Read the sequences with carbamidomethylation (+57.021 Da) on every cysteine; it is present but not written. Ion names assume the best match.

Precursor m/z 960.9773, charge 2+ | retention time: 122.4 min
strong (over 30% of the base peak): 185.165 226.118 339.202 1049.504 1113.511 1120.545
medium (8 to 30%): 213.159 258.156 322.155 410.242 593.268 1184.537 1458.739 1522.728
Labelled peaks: 1113.511 y9, 1049.504 y9-64, 226.118 internal-PQ, 339.202 internal-PQL, 1120.545 y10-64, 185.165 a2, 213.159 b2, 1458.739 y13-64, 1184.537 y10, 322.155 y2, 593.268 y5, 258.156 y2-64, 410.242 internal-PQLA, 1522.728 y13
Sequence: IVADPQLAPFFEGVDM(ox)R (90%)
Mods: oxidation on M16
Molecular formula: C87H133N21O26S
Calculated mass: 1919.9451 Da
Matched intensity: 100%
Stretches of unproven order: I1-V2, A3-D4, P5-L7, P9-E12, G13-D15, M16-R17

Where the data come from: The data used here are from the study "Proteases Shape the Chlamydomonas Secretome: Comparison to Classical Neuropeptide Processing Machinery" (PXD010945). In terms of species, the sample is from Chlamydomonas reinhardtii. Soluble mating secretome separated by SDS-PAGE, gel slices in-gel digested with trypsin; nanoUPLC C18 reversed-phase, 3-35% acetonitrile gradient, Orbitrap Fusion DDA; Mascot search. The sample: material: soluble secretome of mating gametes; extract: SDS-PAGE gel slice, tryptic digest. Proteins were proteolysed with trypsin. Source instrument: Orbitrap Fusion.